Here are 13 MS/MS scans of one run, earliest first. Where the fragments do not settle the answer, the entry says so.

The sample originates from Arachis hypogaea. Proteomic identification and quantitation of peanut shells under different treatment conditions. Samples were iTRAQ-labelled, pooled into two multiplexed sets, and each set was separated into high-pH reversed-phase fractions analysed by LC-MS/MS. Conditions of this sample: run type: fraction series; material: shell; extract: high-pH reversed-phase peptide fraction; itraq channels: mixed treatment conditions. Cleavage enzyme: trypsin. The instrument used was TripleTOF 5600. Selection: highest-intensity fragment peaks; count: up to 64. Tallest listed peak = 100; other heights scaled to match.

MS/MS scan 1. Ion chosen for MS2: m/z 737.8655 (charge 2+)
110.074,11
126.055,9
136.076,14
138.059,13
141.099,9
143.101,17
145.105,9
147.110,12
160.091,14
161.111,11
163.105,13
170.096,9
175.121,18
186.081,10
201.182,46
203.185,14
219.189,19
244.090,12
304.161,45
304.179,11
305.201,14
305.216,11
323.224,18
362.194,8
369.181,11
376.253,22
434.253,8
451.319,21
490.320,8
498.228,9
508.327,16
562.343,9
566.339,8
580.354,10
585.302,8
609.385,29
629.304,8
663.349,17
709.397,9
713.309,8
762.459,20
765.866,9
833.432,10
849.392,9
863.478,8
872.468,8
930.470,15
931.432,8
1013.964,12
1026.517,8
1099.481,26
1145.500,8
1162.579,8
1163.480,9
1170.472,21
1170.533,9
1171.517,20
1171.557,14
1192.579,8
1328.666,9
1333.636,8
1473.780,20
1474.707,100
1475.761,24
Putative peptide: [iTRAQ8plex]-AGTEVMYDER
Posterior probability: 90%
Error: +6.0 ppm
Protein match: SKI-interacting protein SKIP SNW domain-containing protein (Ahy_B05g074755, A0A444YZQ5)
Neutral mass: 1473.716 Da
Order not shown by the fragments: G2-E4, V5-D8
Fragment ions: 304.161 y(2), 1099.481 y(9), 376.253 b(1), 175.121 y(1), 663.349 b(4), 136.076 Imm-Y, 1171.557 b(8), 305.216 intact tag

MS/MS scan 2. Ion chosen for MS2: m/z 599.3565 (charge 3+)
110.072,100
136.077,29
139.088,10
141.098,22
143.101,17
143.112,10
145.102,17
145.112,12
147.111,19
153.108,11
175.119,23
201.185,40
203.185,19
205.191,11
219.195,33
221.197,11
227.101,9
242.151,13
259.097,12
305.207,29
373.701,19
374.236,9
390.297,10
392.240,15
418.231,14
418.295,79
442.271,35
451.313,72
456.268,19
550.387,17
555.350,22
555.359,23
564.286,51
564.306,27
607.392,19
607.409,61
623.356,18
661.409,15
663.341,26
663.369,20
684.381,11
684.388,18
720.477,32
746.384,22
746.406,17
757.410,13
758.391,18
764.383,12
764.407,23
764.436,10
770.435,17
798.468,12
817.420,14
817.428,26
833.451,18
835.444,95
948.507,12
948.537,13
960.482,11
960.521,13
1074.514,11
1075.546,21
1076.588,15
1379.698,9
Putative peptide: [iTRAQ8plex]-SGDVTALQIGVK[iTRAQ8plex]
Posterior probability: 99%
Error: -10.5 ppm
Protein match: peptidylprolyl isomerase (Ahy_A04g019837, A0A445DGQ0)
Neutral mass: 1795.048 Da
Order not shown by the fragments: G2-D3
Fragment ions: 835.444 b(6), 451.313 y(1), 607.409 y(3), 564.286 b(3), 817.428 b(6)-H2O, 764.407 b(5), 663.369 b(4), 550.387 y(2), 746.406 b(5)-H2O, 1076.588 b(8), 392.240 b(1), 948.537 b(7)

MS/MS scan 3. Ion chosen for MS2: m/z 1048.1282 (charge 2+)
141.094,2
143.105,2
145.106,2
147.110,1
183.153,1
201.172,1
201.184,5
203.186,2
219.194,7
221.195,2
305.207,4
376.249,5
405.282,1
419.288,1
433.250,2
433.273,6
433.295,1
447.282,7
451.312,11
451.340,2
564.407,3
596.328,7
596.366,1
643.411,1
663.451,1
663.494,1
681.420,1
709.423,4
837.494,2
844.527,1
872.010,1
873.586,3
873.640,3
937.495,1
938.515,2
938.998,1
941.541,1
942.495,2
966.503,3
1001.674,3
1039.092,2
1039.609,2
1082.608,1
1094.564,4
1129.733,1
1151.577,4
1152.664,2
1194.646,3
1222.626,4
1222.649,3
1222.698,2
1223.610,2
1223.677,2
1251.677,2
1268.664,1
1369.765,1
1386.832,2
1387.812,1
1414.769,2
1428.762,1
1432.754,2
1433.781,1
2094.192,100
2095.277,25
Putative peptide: [iTRAQ8plex]-QYIQEQGAPIVIK[iTRAQ8plex]
Posterior probability: 99%
Error: +5.7 ppm
Protein match: Phosphoribosylamine--glycine ligase (Ahy_A02g005670, A0A445E7J0)
Neutral mass: 2094.242 Da
Order not shown by the fragments: Q4-E5, P9-I10
Fragment ions: 451.312 y(1), 596.328 b(2), 433.273 b(1), 709.423 b(3), 1151.577 b(7), 1094.564 b(6), 1222.626 b(8), 564.407 y(2), 873.586 y(5), 1001.674 y(7), 966.503 b(5), 1039.092 p-H2O^2+, 938.515 a(5), 1386.832 y(10), 1039.609 p-NH3^2+, 1414.769 b(10)-H2O, 1432.754 b(10), 681.420 a(3), 405.282 a(1), 1129.733 y(8), 1369.765 y(10)-NH3

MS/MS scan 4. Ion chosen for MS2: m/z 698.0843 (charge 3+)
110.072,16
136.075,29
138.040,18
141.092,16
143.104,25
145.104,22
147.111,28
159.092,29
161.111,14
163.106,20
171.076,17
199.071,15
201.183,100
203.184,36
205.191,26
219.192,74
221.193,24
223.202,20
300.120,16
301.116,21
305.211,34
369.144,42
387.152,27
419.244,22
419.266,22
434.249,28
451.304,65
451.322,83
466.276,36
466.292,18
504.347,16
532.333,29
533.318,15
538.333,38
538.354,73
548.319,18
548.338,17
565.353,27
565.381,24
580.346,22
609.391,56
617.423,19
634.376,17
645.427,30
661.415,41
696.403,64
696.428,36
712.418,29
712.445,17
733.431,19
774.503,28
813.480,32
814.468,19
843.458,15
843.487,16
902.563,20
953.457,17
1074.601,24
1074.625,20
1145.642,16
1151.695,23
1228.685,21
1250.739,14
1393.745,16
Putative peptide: [iTRAQ8plex]-K[iTRAQ8plex]VWEVVEYK[iTRAQ8plex]
Posterior probability: 45%
Neutral mass: 2091.231 Da
Fragment ions: 451.322 y(1), 305.211 intact tag, 159.092 Imm-W, 136.075 Imm-Y, 1151.695 b(4)

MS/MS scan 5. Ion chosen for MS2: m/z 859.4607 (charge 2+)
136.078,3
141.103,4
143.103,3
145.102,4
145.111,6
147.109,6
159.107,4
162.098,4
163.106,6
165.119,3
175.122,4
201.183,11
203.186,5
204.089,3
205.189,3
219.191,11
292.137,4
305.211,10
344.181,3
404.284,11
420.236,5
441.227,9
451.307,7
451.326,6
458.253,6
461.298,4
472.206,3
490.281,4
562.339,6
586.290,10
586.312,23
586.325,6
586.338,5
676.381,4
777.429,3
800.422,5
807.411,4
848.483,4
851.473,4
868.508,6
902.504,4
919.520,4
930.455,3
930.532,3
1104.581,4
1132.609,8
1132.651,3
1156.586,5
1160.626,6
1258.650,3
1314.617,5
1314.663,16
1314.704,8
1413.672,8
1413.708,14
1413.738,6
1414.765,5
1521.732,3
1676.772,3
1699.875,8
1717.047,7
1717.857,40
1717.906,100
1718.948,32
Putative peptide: [iTRAQ8plex]-VGTNLEVDGAPWR
Posterior probability: 99%
Error: -1.9 ppm
Neutral mass: 1716.907 Da
Order not shown by the fragments: L5-D8, G9-A10, P11-W12
Fragment ions: 586.312 y(5), 1314.663 y(12), 404.284 b(1), 441.227 y(3)-NH3, 1132.609 b(8), 458.253 y(3), 562.339 b(3), 1156.586 y(10), 461.298 b(2), 175.122 y(1), 676.381 b(4)

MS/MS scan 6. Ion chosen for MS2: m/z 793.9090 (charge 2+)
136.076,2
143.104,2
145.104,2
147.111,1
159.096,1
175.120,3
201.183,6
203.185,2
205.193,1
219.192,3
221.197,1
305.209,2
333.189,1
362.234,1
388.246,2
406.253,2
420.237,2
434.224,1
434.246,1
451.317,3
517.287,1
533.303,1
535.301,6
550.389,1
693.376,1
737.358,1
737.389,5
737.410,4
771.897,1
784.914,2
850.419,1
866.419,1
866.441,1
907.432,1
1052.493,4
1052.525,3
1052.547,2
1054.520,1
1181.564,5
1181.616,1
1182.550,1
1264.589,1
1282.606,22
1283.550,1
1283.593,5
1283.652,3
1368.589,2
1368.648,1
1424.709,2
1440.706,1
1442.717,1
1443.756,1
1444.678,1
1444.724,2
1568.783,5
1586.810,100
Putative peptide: [iTRAQ8plex]-TEWEGFVTGTR
Posterior probability: 90%
Error: -0.6 ppm
Neutral mass: 1585.803 Da
Order not shown by the fragments: V7-T8, G9-T10
Fragment ions: 1586.810 p, 535.301 b(2), 737.389 y(7), 1181.564 y(10), 175.120 y(1), 1052.525 y(9), 784.914 p-H2O^2+, 406.253 b(1), 866.441 y(8), 1054.520 b(6), 517.287 b(2)-H2O, 693.376 a(3), 907.432 b(5), 333.189 y(3), 533.303 y(5), 850.419 b(4)

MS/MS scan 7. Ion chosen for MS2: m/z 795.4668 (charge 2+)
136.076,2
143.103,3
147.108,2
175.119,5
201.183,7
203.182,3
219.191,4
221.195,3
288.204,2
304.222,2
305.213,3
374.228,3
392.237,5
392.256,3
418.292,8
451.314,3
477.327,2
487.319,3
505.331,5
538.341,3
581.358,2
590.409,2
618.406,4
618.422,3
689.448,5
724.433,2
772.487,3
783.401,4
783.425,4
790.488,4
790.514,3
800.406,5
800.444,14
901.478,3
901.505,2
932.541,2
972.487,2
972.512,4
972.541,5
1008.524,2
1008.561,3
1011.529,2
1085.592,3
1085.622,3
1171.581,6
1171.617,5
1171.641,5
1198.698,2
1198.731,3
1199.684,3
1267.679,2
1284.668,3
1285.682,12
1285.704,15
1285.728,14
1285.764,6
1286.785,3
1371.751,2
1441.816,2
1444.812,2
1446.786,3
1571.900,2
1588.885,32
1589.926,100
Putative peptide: [iTRAQ8plex]-SLLATPPGFNLR
Posterior probability: 99%
Error: -3.4 ppm
Neutral mass: 1588.919 Da
Order not shown by the fragments: P6-N10
Fragment ions: 1589.926 p, 1285.704 b(10)-NH3, 800.444 y(7), 175.119 y(1), 689.448 b(4), 505.331 b(2), 618.406 b(3), 783.425 y(7)-NH3, 972.512 y(9), 790.488 b(5), 1085.622 y(10), 772.487 b(5)-H2O, 305.213 intact tag, 901.478 y(8), 487.319 b(2)-H2O, 590.409 a(3), 1198.698 y(11), 477.327 a(2), 288.204 y(2)

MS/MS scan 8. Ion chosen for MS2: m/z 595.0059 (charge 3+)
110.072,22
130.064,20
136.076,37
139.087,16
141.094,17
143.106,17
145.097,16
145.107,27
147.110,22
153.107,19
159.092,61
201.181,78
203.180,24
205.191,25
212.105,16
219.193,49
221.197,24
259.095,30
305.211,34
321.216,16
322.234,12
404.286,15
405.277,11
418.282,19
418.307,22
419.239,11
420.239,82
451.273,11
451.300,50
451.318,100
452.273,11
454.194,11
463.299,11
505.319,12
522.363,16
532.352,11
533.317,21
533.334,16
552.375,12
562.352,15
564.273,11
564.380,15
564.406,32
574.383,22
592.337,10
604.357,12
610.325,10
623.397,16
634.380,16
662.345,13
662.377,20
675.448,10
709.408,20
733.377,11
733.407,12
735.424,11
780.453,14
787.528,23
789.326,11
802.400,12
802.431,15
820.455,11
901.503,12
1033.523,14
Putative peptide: [iTRAQ8plex]-DIEASVNWLK[iTRAQ8plex]
Posterior probability: 99%
Error: -10.0 ppm
Protein match: Dienelactone hydrolase domain-containing protein (Ahy_B03g067178, A0A445A5Z7)
Neutral mass: 1781.996 Da
Order not shown by the fragments: S5-W8
Fragment ions: 451.318 y(1), 420.239 b(1), 159.092 Imm-W, 564.406 y(2), 533.317 b(2), 662.377 b(3), 634.380 a(3), 802.431 b(5)-H2O, 901.503 b(6)-H2O, 733.407 b(4), 505.319 a(2)

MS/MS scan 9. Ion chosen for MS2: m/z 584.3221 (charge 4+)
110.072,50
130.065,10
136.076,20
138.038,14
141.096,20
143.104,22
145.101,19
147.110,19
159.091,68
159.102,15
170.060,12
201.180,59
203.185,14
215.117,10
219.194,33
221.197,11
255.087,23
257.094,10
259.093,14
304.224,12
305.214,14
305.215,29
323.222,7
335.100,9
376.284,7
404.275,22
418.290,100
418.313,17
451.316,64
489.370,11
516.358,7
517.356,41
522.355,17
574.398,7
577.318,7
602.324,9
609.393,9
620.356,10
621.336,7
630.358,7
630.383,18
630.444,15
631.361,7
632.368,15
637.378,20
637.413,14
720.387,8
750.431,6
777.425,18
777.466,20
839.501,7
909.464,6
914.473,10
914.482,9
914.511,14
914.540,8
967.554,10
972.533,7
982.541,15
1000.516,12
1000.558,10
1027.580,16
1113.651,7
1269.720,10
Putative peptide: [iTRAQ8plex]-IPDFHLLEQAEQSAK[iTRAQ8plex]
Posterior probability: 99%
Error: -10.6 ppm
Neutral mass: 2333.259 Da
Order not shown by the fragments: P2-D3, F4-H5, L7-E8, Q9-Q12
Fragment ions: 418.290 b(1), 451.316 y(1), 110.072 Imm-H, 630.383 b(3), 522.355 y(2), 1027.580 b(6), 914.511 b(5), 305.214 intact tag, 1269.720 b(8), 609.393 y(3)

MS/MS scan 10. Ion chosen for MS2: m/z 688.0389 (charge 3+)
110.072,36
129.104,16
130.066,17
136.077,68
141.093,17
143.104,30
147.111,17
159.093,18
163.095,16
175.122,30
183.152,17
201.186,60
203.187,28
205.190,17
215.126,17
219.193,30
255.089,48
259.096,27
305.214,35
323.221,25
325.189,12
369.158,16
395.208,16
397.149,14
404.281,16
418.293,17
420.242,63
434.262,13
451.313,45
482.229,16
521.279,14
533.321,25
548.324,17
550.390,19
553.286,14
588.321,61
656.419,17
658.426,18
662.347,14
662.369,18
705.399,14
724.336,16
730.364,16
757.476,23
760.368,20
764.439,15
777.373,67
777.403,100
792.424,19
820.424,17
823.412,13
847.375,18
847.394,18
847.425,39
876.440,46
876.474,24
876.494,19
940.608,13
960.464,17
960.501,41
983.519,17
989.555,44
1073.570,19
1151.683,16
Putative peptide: [iTRAQ8plex]-DIEDVLILSGDHLYR
Posterior probability: 99%
Error: -4.9 ppm
Neutral mass: 2061.095 Da
Order not shown by the fragments: G10-D11, H12-Y14
Fragment ions: 777.403 b(4), 136.077 Imm-Y, 420.242 b(1), 588.321 y(4), 989.555 b(6), 960.501 y(8), 110.072 Imm-H, 305.214 intact tag, 175.122 y(1), 533.321 b(2), 876.474 b(5), 760.368 y(6), 1073.570 y(9), 847.394 y(7), 662.369 b(3), 397.149 internal SGDH

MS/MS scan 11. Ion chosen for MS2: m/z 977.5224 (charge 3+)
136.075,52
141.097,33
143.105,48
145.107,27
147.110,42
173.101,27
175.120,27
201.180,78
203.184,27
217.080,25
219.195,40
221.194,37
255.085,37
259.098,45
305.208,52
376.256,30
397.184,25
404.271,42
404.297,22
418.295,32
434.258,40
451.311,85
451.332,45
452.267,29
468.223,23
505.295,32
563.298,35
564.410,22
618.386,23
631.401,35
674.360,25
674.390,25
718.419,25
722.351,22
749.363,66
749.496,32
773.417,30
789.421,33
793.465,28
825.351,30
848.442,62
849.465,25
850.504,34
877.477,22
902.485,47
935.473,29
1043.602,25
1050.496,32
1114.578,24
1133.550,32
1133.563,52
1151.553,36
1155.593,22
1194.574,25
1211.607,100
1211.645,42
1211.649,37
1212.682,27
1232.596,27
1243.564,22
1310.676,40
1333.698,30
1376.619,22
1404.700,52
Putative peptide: [iTRAQ8plex]-EEWVSDTVTAVVVPPDIDSAEIVR
Posterior probability: 99%
Error: +7.7 ppm
Protein match: Aminotransferase class V domain-containing protein (Ahy_A07g031456, A0A445C415)
Neutral mass: 2929.545 Da
Order not shown by the fragments: V8-V12, P15-D16, S19-V23
Fragment ions: 749.363 b(3), 848.442 b(4), 1404.700 b(10)-H2O, 902.485 y(8), 1211.645 y(11), 434.258 b(1), 1310.676 y(12), 1151.553 b(7), 563.298 b(2), 789.421 y(7), 1050.496 b(6), 1133.550 b(7)-H2O, 935.473 b(5), 175.120 y(1), 1232.596 b(8)-H2O, 674.390 y(6), 1114.578 y(10)

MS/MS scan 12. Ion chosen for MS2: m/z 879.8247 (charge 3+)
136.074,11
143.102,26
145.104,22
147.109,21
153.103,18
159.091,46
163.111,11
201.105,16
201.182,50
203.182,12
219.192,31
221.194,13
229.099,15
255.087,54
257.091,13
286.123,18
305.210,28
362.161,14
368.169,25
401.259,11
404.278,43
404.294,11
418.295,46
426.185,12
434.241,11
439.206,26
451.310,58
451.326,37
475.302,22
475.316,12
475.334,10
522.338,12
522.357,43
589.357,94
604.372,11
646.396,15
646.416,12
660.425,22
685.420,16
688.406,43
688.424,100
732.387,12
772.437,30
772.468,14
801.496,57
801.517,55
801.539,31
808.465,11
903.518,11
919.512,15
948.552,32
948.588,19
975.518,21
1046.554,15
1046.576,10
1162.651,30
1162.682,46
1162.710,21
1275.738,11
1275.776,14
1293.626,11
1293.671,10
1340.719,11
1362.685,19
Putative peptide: [iTRAQ8plex]-VANVIFVDLPMGTGFSYAK[iTRAQ8plex]
Posterior probability: 99%
Error: +1.0 ppm
Neutral mass: 2636.452 Da
Order not shown by the fragments: V7-D8, P10-G14
Fragment ions: 688.424 b(4), 589.357 b(3), 801.517 b(5), 1162.682 b(8), 404.278 b(1), 522.357 y(2), 451.326 y(1), 772.437 y(4), 305.210 intact tag, 975.518 y(15)^2+, 948.588 b(6), 1362.685 y(10), 286.123 internal PMG, 685.420 y(3), 919.512 y(5), 1275.776 b(9), 475.316 b(2), 136.074 Imm-Y

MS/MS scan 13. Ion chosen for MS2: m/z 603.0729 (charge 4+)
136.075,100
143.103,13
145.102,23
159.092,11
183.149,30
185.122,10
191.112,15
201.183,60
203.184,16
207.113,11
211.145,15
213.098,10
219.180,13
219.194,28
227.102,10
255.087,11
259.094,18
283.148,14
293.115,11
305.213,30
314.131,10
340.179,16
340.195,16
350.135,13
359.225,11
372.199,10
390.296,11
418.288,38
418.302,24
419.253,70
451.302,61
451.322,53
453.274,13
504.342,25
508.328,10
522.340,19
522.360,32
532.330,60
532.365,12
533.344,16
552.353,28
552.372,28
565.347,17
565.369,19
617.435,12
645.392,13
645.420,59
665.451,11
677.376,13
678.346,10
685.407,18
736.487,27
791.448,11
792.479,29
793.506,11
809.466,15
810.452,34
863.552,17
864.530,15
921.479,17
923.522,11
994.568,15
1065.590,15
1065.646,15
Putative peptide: [iTRAQ8plex]-LFTSGIAAFYEGYYAK[iTRAQ8plex]
Posterior probability: 90%
Error: -10.5 ppm
Protein match: monodehydroascorbate reductase (NADH) (Ahy_A02g005596, A0A445E7N6)
Neutral mass: 2408.262 Da
Order not shown by the fragments: T3-G5, I6-A8, F9-Y13
Fragment ions: 136.075 Imm-Y, 451.322 y(1), 810.452 b(5), 522.360 y(2), 305.213 intact tag, 418.302 b(1), 565.369 b(2), 685.407 y(3), 1065.646 b(8), 350.135 internal YEG, 390.296 a(1)